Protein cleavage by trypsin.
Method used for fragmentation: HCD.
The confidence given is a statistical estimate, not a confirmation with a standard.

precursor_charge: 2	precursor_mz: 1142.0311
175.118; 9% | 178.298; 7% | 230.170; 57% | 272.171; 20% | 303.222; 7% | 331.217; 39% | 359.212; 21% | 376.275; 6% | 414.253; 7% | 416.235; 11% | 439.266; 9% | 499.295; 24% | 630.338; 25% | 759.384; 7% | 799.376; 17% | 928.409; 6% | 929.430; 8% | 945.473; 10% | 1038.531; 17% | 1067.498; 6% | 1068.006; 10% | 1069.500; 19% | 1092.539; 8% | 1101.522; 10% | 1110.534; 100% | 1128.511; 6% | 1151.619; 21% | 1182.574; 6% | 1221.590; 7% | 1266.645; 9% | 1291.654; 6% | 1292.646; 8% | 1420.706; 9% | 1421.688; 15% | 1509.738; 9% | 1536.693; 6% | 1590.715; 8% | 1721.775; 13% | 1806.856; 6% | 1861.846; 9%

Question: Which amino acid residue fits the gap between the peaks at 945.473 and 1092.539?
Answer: The residue matching the gap of 147.066 is phenylalanine (F), residue mass 147.068.

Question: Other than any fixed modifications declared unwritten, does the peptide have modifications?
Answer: Yes, the peptide is modified: a TMT 6/10/11-plex tag on the N-terminus and oxidation on M3.

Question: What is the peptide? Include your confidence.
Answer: (+229.16)-EGM(+15.99)GQDEAQFSVEMPLGGR
Certainty: high
Alternatives: nothing close

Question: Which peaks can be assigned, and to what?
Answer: 175.118 y1 | 230.170 tag ion | 331.217 a1 | 359.212 b1 | 416.235 b2 | 499.295 y5 | 630.338 y6 | 759.384 y7 | 799.376 b6-CH4SO | 945.473 y9 | 1092.539 y10 | 1291.654 y12 | 1292.646 y12 iso1 | 1420.706 y13

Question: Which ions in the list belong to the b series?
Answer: b1 and b2.

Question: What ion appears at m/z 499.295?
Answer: The signal at m/z 499.295 corresponds to y5, namely the last 5 residues (PLGGR), charge 1+.

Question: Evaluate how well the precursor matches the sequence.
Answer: By calculation the m/z is 1142.0328, which means an error of -1.5 ppm.